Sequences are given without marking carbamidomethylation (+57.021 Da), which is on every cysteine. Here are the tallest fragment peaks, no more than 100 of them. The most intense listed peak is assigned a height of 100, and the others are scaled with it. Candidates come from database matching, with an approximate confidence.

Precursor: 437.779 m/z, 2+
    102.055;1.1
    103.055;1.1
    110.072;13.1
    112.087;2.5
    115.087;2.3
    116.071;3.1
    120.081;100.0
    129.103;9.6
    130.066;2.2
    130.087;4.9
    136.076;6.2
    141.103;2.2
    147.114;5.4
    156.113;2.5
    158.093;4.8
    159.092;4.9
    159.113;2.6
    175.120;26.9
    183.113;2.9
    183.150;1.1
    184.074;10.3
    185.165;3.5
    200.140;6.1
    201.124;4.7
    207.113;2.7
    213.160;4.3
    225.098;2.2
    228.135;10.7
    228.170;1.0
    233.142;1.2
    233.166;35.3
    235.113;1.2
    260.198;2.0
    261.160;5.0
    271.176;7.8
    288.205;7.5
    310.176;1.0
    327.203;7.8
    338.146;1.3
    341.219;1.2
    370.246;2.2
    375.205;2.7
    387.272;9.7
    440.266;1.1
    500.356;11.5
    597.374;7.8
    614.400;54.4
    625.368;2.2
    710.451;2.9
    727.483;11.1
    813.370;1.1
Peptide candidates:
1. FLNLVLR | confident
Calculated mass: 873.5436 Da; Backbone bonds with an ion: 6 of 6; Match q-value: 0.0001; Order taken from the database: none
Ions assigned: 112.087 = imm. R-NH3, 120.081 = imm. F, 158.093 = y1-NH3, 175.120 = y1, 185.165 = int(LV-CO), 200.140 = int(LN-CO), 213.160 = int(LV), 228.135 = int(LN), 233.166 = a2, 261.160 = b2, 271.176 = y2-NH3, 288.205 = y2, 327.203 = int(NLV), 341.219 = int(LNL), 370.246 = y3-NH3, 375.205 = b3, 387.272 = y3, 500.356 = y4, 597.374 = y5-NH3, 614.400 = y5, 710.451 = y6-NH3, 727.483 = y6

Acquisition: Species sampled: Neurospora crassa. The sample: strain: FGSC 2489; genotype: wild type; medium: Vogel's salts, pre-grown on 2% sucrose; treatment: D-xylose; dose: 2 mM; time: 2 minute. The protease used was trypsin. Instrument for these spectra: Q Exactive.